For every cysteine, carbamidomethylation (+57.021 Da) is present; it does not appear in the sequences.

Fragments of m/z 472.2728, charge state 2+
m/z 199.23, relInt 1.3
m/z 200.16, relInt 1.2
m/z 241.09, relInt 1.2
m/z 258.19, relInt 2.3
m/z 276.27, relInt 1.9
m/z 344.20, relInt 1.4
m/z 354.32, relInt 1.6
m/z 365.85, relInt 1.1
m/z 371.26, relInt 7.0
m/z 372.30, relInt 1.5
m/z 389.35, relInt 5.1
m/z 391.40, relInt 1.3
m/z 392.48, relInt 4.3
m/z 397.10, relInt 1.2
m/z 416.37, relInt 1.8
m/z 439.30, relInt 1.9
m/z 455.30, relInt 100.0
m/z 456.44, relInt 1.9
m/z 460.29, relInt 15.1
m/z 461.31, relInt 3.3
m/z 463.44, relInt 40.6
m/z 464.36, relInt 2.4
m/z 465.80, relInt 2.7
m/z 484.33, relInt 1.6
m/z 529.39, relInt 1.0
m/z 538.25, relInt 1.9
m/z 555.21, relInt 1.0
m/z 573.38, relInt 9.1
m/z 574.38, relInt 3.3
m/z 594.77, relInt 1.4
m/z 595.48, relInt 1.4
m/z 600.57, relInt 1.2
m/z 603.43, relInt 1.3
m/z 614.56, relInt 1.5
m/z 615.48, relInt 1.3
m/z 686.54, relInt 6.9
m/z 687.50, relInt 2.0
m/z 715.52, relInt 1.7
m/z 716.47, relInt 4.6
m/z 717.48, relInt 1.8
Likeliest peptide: CPILAITR [high, 99%]
PTMs: only the fixed ones
Molecular formula: C41H74N12O11S
Calculated monoisotopic mass: 942.5321 Da
Mass error: -1.1 ppm
Share of listed intensity explained: 39%
Cleavages seen: 5 of 7
Measured neutral mass: 942.531 Da
Labelled peaks: [(463.44, "precursor-H2O++"), (460.29, "y4"), (573.38, "y5"), (371.26, "b3"), (686.54, "y6"), (389.35, "y3"), (392.48, "y7++"), (461.31, "y4 iso1"), (574.38, "y5 iso1"), (687.50, "y6 iso1")]

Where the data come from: The sample comes from Magallana gigas. Experimental condition: material: gill mitochondria; extract: phosphoprotein-enriched mitochondrial proteins. Proteins were cut into peptides with trypsin. Fragment m/z values are accurate only to about 0.5.